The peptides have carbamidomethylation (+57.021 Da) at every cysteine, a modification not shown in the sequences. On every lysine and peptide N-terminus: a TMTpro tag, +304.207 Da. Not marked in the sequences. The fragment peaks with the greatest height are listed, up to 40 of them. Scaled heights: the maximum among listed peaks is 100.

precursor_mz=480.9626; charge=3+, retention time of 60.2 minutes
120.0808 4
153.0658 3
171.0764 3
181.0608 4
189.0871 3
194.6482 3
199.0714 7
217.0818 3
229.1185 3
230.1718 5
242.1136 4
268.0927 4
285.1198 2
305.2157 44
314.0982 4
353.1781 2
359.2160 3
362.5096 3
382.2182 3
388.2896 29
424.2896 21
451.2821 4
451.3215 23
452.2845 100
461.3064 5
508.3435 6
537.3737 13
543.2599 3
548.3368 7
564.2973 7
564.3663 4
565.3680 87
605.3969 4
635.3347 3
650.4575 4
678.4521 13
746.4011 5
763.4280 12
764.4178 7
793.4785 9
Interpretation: FLLDT(-h2o)NK, fairly confident
Monoisotopic mass: 1439.8633 Da | Mass error: +1.8 ppm | Bonds covered: 5 of 6 | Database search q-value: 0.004 | Observed mass: 1439.866 Da | Order not shown by the fragments: T5-N6
Peak annotations:
452.2845 b1
565.3680 b2
305.2157 intact tag
451.3215 y1
424.2896 a1
678.4521 b3
537.3737 a2
763.4280 y4
793.4785 b4
548.3368 y2-NH3
199.0714 internal DT(-h2o)
746.4011 y4-NH3
181.0608 internal DT(-h2o)-H2O
120.0808 Imm-F
650.4575 a3
171.0764 internal DT(-h2o)-CO
229.1185 internal LD
382.2182 y4^2+

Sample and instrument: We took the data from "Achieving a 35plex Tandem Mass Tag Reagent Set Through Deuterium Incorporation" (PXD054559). Species: Homo sapiens. Experimental condition: material: cells. Proteins were digested with trypsin. Ions fragmented via HCD.